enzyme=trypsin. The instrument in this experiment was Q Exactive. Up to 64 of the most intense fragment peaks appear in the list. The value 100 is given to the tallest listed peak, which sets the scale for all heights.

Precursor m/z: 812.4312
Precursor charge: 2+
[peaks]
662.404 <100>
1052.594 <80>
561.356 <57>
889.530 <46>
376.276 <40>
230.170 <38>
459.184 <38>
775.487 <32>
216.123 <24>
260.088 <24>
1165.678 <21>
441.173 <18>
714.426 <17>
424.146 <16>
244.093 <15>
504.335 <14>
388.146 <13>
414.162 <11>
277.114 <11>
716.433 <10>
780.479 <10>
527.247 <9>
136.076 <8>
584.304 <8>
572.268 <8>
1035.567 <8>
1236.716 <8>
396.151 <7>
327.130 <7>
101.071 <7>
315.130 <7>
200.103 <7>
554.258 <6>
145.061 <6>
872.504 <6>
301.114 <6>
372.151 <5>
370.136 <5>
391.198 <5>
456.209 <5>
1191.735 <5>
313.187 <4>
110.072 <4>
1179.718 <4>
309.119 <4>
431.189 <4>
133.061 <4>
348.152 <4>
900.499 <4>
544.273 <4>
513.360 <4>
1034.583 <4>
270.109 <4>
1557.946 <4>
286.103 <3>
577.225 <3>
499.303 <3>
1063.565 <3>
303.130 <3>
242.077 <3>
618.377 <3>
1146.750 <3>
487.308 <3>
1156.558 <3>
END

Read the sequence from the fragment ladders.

Taking the precursor at m/z 812.4312 with its charge of 2+, we get a neutral mass of 1622.848 Da.

y ladder (C-terminus first), start = water + proton (19.018):
y1 376.276: +357.258 = K(+229.16)
y2 504.335: +128.059 = Q
y3 561.356: +57.021 = G
y4 662.404: +101.048 = T
y5 775.487: +113.083 = L/I
y6 889.530: +114.043 = N
y7 1052.594: +163.064 = Y
y8 1165.678: +113.084 = L/I
y9 1236.716: +71.038 = A
From the final y ion to the full peptide (MH+): 387.14 = residues left unassigned

b ladder from the N-terminus, baseline proton = 1.007:
b2 145.061: +144.054 = a gap that fits G + S (order open)
b3 260.088: +115.027 = D
b4 388.146: +128.058 = Q
b5 459.184: +71.038 = A
b6 572.268: +113.084 = L/I

Reading, N- to C-terminus: {144.054}DQALYNLTGQK(tmt) (unresolved stretches are given as masses). Any L could be I.

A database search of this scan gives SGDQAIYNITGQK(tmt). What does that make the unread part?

The gap of 144.054 is SG, calculated 144.053.
Whole peptide: calculated 1622.847 Da, measured 1622.848.

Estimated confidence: firm
Fragment ions: imm(Q) at 101.071, imm(Y) at 136.076, b2 at 145.061, QA internal at 200.103, tag ion at 230.170, b3-H2O at 242.077, DQ internal at 244.093, b3 at 260.088, GDQ internal at 301.114, QAI internal at 313.187, DQA internal at 315.130, b4-H2O at 370.136, GDQA internal at 372.151, y1 at 376.276, b4 at 388.146, IYN internal at 391.198, a5 at 431.189, b5-H2O at 441.173, b5 at 459.184, y2-NH3 at 487.308, y2 at 504.335, a6 at 544.273, b6-H2O at 554.258, y3 at 561.356, b6 at 572.268, y4 at 662.404, y5 at 775.487, y6-NH3 at 872.504, y6 at 889.530, y7-H2O at 1034.583, y7-NH3 at 1035.567, y7 at 1052.594, y8 at 1165.678, y9 at 1236.716